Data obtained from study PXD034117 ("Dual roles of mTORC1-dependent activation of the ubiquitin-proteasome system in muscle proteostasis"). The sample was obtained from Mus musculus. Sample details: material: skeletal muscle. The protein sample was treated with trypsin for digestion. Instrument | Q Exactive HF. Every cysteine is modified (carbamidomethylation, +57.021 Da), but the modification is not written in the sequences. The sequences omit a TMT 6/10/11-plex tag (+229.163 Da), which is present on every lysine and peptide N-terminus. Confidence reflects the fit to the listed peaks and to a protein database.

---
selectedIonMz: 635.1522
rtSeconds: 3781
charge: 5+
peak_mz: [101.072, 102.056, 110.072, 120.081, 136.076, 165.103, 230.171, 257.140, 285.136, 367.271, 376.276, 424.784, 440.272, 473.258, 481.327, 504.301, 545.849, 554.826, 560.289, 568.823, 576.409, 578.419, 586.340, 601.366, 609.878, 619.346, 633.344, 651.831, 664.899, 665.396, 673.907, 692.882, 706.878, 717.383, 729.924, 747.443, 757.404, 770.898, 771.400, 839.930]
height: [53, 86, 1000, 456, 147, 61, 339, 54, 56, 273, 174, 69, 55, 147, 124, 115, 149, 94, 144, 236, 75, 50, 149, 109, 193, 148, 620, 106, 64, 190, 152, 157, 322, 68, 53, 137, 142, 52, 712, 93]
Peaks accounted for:
- 110.07: immonium H
- 771.40: b8^2
- 633.34: b6^2
- 120.08: immonium F
- 230.17: intact tag
- 706.88: b7^2
- 367.27: y2^2
- 568.82: b5^2
- 609.88: y6^2
- 665.40: y7-NH3^2
- 376.28: y1
- 673.91: y7^2
- 545.85: y5^2
- 136.08: immonium Y
- 560.29: b9^3
- 747.44: y8^2
- 481.33: y4^2
- 504.30: b4^2
- 601.37: y6-NH3^2
- 839.93: b9^2
- 102.06: immonium E
- 424.78: y3^2
- 664.90: y7-H2O^2
- 285.14: internal HF
- 440.27: b3^2
- 257.14: internal HF-CO
- 101.07: immonium Q
Sequence: EKYQEEFEHFQQELDKK
Est. probability: 0.99
Modified residues: only the fixed ones
Monoisotopic mass: 3170.7060 Da
Matched intensity: 82%
From protein: Protein ERGIC-53 (Lman1, Q9D0F3)
Residues: 295-311
Organism: Mus musculus
Observed mass: 3170.725 Da
Order taken from the database: E1-Y3